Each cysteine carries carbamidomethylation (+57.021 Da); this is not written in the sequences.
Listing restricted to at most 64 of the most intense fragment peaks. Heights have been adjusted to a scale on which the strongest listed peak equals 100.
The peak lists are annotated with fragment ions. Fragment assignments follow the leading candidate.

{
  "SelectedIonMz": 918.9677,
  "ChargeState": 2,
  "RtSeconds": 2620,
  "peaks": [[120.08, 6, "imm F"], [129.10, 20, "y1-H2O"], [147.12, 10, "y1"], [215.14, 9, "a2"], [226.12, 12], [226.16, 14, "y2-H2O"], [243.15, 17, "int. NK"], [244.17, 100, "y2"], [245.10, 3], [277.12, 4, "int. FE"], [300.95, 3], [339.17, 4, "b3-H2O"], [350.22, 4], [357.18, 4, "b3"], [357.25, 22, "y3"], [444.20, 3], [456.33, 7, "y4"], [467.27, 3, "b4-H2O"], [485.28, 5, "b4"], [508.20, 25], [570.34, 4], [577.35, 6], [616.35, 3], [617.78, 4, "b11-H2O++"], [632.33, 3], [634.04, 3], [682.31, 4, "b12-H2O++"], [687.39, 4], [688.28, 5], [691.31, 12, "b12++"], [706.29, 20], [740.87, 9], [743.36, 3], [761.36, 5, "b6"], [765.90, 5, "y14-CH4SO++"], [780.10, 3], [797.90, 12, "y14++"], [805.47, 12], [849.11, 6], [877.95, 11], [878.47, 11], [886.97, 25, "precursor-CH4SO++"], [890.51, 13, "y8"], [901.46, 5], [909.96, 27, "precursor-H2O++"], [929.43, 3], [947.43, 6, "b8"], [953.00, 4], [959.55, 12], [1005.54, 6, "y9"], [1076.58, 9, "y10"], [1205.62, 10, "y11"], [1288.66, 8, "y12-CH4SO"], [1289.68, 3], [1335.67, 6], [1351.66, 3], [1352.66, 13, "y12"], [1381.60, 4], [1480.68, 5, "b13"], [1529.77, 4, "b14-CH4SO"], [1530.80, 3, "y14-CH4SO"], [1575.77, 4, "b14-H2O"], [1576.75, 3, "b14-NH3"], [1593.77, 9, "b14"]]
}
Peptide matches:
  EINKM[Oxidation]EADGTFEVLPK (99%)
Bond coverage: 11 of 15
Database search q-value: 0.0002
From protein: Small ribosomal subunit protein uS2 (rpsB, A0A2R7ZZQ9)

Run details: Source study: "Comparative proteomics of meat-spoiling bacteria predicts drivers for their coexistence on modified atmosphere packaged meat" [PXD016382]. The protease used was trypsin. Instrument used: Q Exactive HF-X. Fragmentation used: HCD.